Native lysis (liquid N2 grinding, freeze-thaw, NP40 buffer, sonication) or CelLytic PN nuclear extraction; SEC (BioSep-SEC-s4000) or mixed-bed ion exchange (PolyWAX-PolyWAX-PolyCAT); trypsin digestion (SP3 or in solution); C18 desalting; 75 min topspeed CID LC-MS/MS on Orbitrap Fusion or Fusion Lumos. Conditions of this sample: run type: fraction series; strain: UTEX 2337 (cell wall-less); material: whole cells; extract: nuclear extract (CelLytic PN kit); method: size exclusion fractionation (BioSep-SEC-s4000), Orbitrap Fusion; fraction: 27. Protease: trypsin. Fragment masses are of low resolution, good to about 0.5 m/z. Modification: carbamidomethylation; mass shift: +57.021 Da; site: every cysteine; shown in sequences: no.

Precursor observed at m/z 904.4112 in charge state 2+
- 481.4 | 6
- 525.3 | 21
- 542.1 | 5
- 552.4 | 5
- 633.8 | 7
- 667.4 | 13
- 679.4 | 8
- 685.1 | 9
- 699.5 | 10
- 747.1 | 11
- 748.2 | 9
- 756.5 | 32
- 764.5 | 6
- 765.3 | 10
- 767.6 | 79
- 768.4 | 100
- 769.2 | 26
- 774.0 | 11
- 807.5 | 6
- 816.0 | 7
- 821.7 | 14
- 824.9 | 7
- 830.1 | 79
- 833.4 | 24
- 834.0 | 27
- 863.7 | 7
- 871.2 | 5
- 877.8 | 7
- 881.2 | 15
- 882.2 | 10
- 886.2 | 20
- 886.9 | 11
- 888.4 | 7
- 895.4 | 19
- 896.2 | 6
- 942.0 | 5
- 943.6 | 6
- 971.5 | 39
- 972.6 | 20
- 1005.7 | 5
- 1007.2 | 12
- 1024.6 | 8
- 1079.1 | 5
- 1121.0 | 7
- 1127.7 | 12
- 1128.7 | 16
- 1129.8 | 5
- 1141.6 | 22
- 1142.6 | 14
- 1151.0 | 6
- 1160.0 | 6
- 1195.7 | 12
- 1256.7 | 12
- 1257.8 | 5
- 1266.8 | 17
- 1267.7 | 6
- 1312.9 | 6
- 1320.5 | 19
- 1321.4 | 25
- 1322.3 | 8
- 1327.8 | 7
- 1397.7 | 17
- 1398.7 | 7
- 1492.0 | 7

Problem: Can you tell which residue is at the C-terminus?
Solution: M, methionine.

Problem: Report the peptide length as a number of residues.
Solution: It contains 17 residues.

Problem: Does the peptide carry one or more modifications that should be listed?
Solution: No modification to report.

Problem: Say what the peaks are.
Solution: 1141.6: y10; 1256.7: y11 +D; 1327.8: y12 +A; 833.4: y15++ +PQI; 481.4: b5; 552.4: b6 +A; 667.4: b7 +D; 764.5: b8 +P; 821.7: b9 +G; 1195.7: b12 +KDM; 1266.8: b13 +A; 1397.7: b14 +M; 699.5: b14++; 756.5: b15++ +N; 830.1: b16++ +F; 525.3: y4-NH3; 895.4: precursor-H2O++; 1142.6: y10 M+1; 1257.8: y11 M+1; 1267.7: b13 M+1; 1398.7: b14 M+1

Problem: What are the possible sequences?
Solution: AAPQIADPGKDMAMNFM
Posterior probability: 99%

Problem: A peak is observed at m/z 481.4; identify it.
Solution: The ion observed at m/z 481.4 is b5. It represents the first 5 residues (AAPQI), charge 1+.

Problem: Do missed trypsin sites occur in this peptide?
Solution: Cleavage did not occur after K10; the total is 1.

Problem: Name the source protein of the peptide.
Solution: Crossover junction endonuclease MUS81-like HHH domain-containing protein (CHLRE_09g388726v5, A0A2K3DDZ0), residues 354 to 370.

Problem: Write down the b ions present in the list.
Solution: b5, b6, b7, b8, b9, b12, b13, b14, b15 and b16.